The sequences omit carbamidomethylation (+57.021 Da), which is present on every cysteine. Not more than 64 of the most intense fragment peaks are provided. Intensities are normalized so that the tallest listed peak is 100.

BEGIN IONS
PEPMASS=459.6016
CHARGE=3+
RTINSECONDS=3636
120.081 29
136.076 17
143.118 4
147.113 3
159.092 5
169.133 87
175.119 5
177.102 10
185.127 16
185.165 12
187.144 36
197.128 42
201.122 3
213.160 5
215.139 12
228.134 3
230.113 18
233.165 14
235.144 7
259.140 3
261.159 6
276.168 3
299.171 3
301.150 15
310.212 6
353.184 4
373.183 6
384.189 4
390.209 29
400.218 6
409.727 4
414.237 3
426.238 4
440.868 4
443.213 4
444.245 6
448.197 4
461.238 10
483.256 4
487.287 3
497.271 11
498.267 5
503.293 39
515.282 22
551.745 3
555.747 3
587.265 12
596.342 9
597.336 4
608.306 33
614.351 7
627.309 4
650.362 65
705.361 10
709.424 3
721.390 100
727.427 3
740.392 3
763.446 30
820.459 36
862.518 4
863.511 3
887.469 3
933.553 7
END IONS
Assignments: imm F (120.081), y1 (175.119), VI-CO internal (185.165), a2 (187.144), b2-H2O (197.128), VI internal (213.160), b2 (215.139), IN internal (228.134), TQ internal (230.113), IF-CO internal (233.165), y2-NH3 (259.140), IF internal (261.159), y2 (276.168), QAV internal (299.171), TQA internal (301.150), y3-NH3 (373.183), y3 (390.209), TQAV internal (400.218), ITQA internal (414.237), b4-H2O (426.238), b4 (444.245), a5 (487.287), b5-H2O (497.271), b5-H2O isotope (498.267), y4 (503.293), b5 (515.282), b6-H2O (596.342), b6-H2O isotope (597.336), b6 (614.351), y5 (650.362), b7-H2O (709.424), y6 (763.446), y7 (862.518), y7 isotope (863.511), y8 (933.553)
Possible peptides:
  TITQAVIFINTR - favoured, 75%
  TITQAVIFLNTR - outside chance, 25%
Observed mass: 1375.783 Da

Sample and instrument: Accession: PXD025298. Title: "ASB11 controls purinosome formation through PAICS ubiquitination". This one is from Homo sapiens. Sample details: material: kidney cells; treatment: proteasome inhibitor MG132; dose: 1 mM; time: 16 hours; medium: SILAC DMEM with 10% dialyzed fetal bovine serum; extract: K-ε-GG ubiquitin remnant peptide enrichment; method: SILAC (heavy Arg10/Lys6 vs light), Orbitrap Elite; silac mix: ASB11 overexpression (heavy) vs empty vector (light). Cleaved with trypsin. The technique used to fragment the peptides was HCD.